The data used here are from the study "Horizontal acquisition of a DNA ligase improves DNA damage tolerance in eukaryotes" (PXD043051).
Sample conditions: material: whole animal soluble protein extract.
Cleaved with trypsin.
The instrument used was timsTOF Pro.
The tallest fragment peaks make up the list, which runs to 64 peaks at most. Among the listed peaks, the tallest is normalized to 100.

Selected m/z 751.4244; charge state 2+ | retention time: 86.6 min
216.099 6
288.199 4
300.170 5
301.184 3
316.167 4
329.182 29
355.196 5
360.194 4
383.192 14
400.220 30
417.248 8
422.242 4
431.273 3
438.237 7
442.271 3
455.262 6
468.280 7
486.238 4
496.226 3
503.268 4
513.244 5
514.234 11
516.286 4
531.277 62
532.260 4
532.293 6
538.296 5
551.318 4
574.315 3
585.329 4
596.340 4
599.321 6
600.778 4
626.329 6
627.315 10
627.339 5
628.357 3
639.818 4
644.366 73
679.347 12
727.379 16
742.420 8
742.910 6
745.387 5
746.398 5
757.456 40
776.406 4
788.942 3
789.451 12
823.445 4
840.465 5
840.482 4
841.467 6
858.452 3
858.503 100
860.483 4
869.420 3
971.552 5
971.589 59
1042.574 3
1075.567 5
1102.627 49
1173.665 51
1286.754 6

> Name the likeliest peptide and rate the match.
1) TNIAMLTILNELR | 0.99

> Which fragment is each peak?
- 858.503: y7
- 644.366: y5
- 971.589: y8
- 1173.665: y10
- 1102.627: y9
- 757.456: y6
- 400.220: b4
- 329.182: b3
- 727.379: b7-H2O
- 383.192: b4-NH3
- 514.234: b5-NH3
- 627.315: b6-NH3
- 742.420: precursor-H2O++
- 417.248: y3
- 216.099: b2
- 626.329: b6-H2O
- 841.467: y7-NH3
- 742.910: precursor-NH3++
- 1286.754: y11
- 971.552: b9
- 513.244: b5-H2O
- 627.339: y5-NH3
- 840.465: b8-H2O
- 745.387: b7
- 288.199: y2
- 316.167: IAM internal
- 840.482: y7-H2O
- 301.184: a3

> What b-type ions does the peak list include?
b2, b3, b4, b7 and b9.

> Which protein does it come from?
U5 small nuclear ribonucleoprotein 200 kDa helicase (EDS130_LOCUS5758, A0A813TVY1, Adineta ricciae), residues 518 to 530; the same sequence is also encoded elsewhere (other genes: 9).

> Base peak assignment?
mz=858.503; ion=y7; description=the last 7 residues (TILNELR), charge 1+